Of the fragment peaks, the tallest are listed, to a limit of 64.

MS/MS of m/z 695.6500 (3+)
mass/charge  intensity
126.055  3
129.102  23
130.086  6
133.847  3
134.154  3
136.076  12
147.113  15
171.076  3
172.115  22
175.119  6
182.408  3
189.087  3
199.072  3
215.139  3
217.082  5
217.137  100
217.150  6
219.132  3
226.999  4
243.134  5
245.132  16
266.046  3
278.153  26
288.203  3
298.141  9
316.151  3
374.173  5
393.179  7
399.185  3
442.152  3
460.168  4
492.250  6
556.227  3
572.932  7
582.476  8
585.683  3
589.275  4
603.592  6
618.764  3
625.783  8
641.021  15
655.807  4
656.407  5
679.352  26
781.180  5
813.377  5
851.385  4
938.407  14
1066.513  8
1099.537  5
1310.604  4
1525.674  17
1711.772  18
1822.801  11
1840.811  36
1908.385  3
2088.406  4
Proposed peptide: MIESVTDN[+0.9840]QKSTEEVDMK (65%) / MIESVTDNQ[+0.9840]KSTEEVDMK (30%)
The peaks do not settle the modification site.
Interpreted peaks, assuming the first: a2 217.14 | y16 1840.81 | y2 278.15 | y1-H2O 129.10 | y15 1711.77 | y13 1525.67 | b2 245.13 | y1 147.11 | y8 938.41 | y16-H2O 1822.80 | internal-ESV-H2O 298.14 | y9 1066.51 | y3 393.18 | y1-NH3 130.09 | y4 492.25 | internal-ES 217.08 | internal-IE 243.13 | b3 374.17 | y10-NH3^2 589.28 | y7 851.39 | internal-TDN[+0.9840]Q 460.17 | internal-IE-CO 215.14 | internal-ES-H2O 199.07 | internal-ST-H2O 171.08 | internal-ESV 316.15 | internal-ST 189.09

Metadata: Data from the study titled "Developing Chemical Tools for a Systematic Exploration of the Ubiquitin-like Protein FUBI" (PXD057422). The origin of the sample is Homo sapiens. Recorded for this sample: strain: HEK293T; material: cell lysate pulldown; extract: neutravidin affinity pulldown. For digestion, trypsin was used. Which instrument? Orbitrap Exploris 480. Charge deconvolution was applied to those fragments whose charge was readable.